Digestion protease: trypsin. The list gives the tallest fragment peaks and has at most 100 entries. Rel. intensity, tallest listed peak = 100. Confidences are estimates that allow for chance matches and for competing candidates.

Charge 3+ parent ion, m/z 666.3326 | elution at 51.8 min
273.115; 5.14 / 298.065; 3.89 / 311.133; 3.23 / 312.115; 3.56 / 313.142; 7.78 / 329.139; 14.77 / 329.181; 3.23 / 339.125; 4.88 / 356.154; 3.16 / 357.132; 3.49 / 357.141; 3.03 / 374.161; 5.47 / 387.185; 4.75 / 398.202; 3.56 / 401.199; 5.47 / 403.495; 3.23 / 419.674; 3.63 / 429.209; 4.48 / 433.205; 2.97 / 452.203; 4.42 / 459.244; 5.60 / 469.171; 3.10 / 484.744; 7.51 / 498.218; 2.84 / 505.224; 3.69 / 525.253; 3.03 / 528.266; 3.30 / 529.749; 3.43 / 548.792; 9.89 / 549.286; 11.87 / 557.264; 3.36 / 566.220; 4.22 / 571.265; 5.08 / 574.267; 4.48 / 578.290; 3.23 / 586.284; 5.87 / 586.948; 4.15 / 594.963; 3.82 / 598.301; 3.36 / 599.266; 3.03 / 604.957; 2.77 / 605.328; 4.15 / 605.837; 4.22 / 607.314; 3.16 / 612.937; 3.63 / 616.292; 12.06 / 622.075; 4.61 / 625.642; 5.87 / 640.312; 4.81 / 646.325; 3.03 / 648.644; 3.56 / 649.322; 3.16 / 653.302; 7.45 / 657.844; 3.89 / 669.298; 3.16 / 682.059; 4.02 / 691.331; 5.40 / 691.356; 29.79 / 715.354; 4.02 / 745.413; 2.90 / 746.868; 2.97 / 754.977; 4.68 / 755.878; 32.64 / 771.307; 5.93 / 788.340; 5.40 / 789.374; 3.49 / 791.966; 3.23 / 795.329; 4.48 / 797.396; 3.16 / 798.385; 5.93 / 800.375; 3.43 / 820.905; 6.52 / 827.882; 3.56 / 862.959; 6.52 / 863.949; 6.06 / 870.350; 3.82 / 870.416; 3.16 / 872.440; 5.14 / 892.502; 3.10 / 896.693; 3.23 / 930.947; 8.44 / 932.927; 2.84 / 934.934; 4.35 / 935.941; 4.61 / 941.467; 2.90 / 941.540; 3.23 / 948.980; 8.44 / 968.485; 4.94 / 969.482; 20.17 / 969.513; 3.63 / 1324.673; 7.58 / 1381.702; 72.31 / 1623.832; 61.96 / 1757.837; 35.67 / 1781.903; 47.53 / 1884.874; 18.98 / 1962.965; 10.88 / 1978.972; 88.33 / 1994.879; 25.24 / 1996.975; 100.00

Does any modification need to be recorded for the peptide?
Nope.

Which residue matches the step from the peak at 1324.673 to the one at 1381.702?
The step is 57.029; glycine (G) has residue mass 57.021 and matches it.

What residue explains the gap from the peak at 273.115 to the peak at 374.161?
For a gap of 101.046, the match is threonine (T), with residue mass 101.048.

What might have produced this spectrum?
  TNGTLEGDIKPGDITFYR (confidence 99%)

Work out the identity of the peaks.
273.115 -> b3, 356.154 -> b4-H2O, 357.141 -> b4-NH3, 374.161 -> b4, 387.185 -> int GDIT, 398.202 -> int KPGD, 401.199 -> int GTLE, 484.744 -> y8++, 548.792 -> y9++, 599.266 -> b6-NH3, 605.328 -> y10++, 616.292 -> b6, 691.356 -> y12++, 746.868 -> y13-H2O++, 755.878 -> y13++, 771.307 -> b8-NH3, 788.340 -> b8, 968.485 -> y8, 1324.673 -> y11, 1381.702 -> y12, 1623.832 -> y14, 1781.903 -> y16

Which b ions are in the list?
b3, b4, b6 and b8.